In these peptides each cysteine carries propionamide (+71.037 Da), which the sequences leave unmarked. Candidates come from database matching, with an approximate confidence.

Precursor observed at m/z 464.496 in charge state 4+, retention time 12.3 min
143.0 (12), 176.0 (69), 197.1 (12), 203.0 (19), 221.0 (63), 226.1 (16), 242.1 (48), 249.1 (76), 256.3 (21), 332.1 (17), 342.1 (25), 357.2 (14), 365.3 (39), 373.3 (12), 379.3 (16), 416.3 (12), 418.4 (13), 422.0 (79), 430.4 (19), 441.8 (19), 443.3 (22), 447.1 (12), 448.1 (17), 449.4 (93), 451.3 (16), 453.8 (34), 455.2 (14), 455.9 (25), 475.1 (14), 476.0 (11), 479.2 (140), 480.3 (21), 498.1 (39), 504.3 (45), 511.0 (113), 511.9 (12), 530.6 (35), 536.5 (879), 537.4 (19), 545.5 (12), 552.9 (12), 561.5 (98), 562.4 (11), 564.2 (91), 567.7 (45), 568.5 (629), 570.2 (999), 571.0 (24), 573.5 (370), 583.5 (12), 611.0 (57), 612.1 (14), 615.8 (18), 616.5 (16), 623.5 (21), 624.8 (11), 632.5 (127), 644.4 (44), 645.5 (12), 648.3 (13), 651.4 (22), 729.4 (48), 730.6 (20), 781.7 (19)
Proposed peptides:
- FTN[+0.9840]DIKDAGYPKPIFK (very likely)
Mods: deamidation on N3
Molecular formula: C88H131N19O25
Matched intensity: 66%
Order not fixed by the main ion series: N3-D4, I5-K6, A8-Y10, P11-K12, P13-K16
Ions assigned: 570.2 -> y15³⁺, 536.5 -> y14³⁺, 568.5 -> y10²⁺, 479.2 -> b4, 632.5 -> y11²⁺ or y5, 511.0 -> y9²⁺, 249.1 -> b2, 221.0 -> a2, 729.4 -> y6, 504.3 -> y4, 365.3 -> y6²⁺, 480.3 -> b4 M+1, 623.5 -> y11-H2O²⁺, 730.6 -> y6 M+1

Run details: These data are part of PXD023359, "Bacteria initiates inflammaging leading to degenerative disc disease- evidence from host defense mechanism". The sample comes from Homo sapiens. Experimental condition: clinical group: degenerated disc. Protease for the digest: trypsin. The instrument was LTQ Orbitrap Velos, and the fragmentation method was CID. Low-resolution MS/MS; allow 0.5 m/z on fragment masses.